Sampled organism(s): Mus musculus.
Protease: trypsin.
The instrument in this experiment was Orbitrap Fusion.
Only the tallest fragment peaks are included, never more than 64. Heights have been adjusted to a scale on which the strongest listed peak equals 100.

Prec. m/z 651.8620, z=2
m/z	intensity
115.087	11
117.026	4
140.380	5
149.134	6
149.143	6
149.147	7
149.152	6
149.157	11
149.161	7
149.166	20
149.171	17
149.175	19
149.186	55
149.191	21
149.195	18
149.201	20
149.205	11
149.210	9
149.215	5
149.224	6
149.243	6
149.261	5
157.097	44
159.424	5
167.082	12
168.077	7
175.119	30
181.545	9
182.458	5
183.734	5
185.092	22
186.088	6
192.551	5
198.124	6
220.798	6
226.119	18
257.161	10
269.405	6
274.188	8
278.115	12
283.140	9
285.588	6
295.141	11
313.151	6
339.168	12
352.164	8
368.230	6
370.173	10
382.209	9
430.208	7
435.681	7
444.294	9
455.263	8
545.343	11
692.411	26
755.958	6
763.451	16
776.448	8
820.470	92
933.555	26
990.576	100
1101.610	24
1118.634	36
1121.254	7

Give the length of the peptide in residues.
13 residues in total.

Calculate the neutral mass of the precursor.
It is 1301.709 Da, since (m/z − 1.00728) × 2 gives that value.

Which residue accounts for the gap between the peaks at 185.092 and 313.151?
Between the peaks lies a gap of 128.059, matching glutamine (Q), for which the residue mass is 128.059.

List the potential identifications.
SPQGLGAFTAVVR
Conf.: high, 99%

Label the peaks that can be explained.
- 990.576: y10
- 820.470: y8
- 157.097: a2
- 1118.634: y11
- 175.119: y1
- 692.411: y6
- 933.555: y9
- 1101.610: y11-NH3
- 185.092: b2
- 226.119: int. PQ
- 763.451: y7
- 167.082: b2-H2O
- 295.141: b3-H2O
- 545.343: y5
- 370.173: b4
- 257.161: y2-NH3
- 444.294: y4
- 283.140: int. PQG
- 352.164: b4-H2O
- 274.188: y2
- 313.151: b3
- 186.088: int. QG
- 198.124: int. PQ-CO

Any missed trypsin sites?
No site was missed.